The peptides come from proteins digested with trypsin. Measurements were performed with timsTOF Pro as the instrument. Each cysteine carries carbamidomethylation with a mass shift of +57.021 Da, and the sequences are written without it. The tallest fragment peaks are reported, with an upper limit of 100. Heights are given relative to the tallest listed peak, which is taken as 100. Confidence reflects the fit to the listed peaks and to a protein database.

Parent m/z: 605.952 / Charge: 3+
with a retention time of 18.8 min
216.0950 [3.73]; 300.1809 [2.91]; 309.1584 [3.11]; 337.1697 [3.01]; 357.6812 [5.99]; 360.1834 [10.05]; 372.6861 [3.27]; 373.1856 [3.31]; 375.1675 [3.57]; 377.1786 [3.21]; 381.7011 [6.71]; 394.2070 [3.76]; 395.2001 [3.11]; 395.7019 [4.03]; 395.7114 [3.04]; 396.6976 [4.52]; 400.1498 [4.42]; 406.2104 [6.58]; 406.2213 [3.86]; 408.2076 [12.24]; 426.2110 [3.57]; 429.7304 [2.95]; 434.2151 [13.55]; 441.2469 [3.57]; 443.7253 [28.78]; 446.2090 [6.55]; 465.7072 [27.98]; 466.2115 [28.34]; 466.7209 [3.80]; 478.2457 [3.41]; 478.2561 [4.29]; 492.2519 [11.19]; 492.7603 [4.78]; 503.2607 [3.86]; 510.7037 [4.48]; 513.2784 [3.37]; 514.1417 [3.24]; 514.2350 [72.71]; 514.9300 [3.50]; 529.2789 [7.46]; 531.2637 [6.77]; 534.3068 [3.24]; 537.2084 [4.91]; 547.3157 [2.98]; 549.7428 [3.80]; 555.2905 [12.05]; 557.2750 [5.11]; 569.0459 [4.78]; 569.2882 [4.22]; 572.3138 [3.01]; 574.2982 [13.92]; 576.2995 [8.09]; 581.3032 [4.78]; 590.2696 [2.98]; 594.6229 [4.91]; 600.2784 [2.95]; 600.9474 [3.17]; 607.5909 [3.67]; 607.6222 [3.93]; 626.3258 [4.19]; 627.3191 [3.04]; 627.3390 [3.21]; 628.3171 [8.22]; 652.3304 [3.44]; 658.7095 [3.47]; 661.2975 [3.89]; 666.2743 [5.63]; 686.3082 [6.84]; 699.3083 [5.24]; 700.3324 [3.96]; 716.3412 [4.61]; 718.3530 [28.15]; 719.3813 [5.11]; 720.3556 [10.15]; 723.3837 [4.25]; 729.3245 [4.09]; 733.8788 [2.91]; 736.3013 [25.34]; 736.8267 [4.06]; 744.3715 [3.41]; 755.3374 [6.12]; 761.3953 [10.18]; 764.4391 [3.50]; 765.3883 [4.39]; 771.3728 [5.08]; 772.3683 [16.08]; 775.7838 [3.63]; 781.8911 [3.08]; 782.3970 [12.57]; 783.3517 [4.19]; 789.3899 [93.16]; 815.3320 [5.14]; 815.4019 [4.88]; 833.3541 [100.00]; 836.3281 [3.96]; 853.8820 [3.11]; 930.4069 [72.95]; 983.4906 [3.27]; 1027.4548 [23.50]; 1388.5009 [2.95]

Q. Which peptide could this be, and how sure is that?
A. TNKPNYAPPPGAAHHDE
Estimated probability: 0.99

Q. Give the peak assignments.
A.
b2: 216.0950
PNY internal: 375.1675
PPGAA internal: 394.2070
b7 2+: 395.2001
y3: 400.1498
PGAAH internal: 434.2151
b4: 441.2469
b8 2+: 443.7253
y9 2+: 465.7072
y9 2+ isotope: 466.2115
b9 2+: 492.2519
KPNY internal: 503.2607
y10 2+: 514.2350
PPGAAH internal: 531.2637
y4: 537.2084
b5: 555.2905
b11 2+: 569.2882
parent-NH3 3+: 600.2784
b6-H2O: 700.3324
b6: 718.3530
y7: 736.3013
y14 2+: 736.8267
a7: 761.3953
b7-H2O: 771.3728
b7-NH3: 772.3683
b7: 789.3899
y8-H2O: 815.3320
y8: 833.3541
y9: 930.4069
b9: 983.4906
y10: 1027.4548

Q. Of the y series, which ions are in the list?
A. y3, y4, y7, y8, y9, y10 and y14.

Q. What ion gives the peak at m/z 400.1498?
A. The signal at m/z 400.1498 corresponds to y3, namely the last 3 residues (HDE), charge 1+.

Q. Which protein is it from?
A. LIM zinc-binding domain-containing protein (BJG266_LOCUS4070, A0A813PR59, Adineta steineri), residues 98 to 114.

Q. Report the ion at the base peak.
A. What appears at m/z 833.3541 is y8, namely the last 8 residues (PGAAHHDE), charge 1+.